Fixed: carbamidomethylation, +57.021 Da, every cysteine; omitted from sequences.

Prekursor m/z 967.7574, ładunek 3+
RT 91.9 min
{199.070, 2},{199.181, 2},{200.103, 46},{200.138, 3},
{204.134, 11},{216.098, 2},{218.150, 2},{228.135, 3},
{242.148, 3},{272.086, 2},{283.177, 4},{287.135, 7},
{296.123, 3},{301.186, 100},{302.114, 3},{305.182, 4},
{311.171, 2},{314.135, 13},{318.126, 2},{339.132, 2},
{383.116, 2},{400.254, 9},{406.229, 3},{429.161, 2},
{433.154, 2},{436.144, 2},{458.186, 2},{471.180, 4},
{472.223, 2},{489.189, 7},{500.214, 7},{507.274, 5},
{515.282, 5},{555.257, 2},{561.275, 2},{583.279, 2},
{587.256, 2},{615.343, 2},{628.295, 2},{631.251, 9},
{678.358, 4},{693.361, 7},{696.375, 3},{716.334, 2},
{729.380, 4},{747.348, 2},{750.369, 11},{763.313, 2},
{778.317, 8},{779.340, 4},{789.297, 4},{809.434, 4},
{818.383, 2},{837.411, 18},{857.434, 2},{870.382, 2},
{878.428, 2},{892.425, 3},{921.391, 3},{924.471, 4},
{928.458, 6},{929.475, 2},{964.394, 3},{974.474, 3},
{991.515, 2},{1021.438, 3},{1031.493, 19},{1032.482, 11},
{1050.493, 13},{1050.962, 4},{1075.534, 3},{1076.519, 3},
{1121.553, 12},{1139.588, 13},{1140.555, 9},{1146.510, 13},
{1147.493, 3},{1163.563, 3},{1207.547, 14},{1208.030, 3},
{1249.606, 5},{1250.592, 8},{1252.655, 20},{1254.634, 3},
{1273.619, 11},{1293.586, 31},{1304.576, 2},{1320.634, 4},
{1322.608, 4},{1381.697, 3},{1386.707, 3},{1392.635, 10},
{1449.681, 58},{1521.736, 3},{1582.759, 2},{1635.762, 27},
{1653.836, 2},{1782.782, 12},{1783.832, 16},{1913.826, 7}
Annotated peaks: {"y14": 1449.681, "b2": 200.103, "y12": 1293.586, "y15": 1635.762, "y10": 1031.493, "y8": 837.411, "y11": 1146.510, "internal DPT": 314.135, "y18²⁺": 1050.493, "y7": 750.369, "y13": 1392.635, "internal PTDWM": 631.251, "y6": 693.361, "b3": 287.135, "b5": 489.189, "internal PTDW": 500.214, "y5": 507.274, "b5-H2O": 471.180, "y3": 305.182, "y2-H2O": 200.138, "internal DPT-H2O": 296.123, "y4": 406.229, "y9": 974.474, "internal DPTD": 429.161, "y15²⁺": 818.383, "internal DWM": 433.154, "y2": 218.150, "y14-H2O²⁺": 716.334}
Candidate peptides:
#1 AQSSDPTDWMFWGVFDGHSGWTTSAK (high, 99%)
PTMs: none
Theoretical neutral mass: 2900.2500 Da
Error: +0.1 ppm
Bonds covered: 18 of 25
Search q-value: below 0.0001
Organism: Sordaria macrospora
Precursor neutral mass: 2900.250 Da

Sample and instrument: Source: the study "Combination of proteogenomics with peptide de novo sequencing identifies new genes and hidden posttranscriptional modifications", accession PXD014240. Organism: Sordaria macrospora. Recorded for this sample: strain: R19027 (wild type); genotype: wild type; genome: PRJNA391581; material: mycelium; time: 7 days; medium: BMM liquid medium; method: trypsin digestion, pH 8. Protease used: trypsin.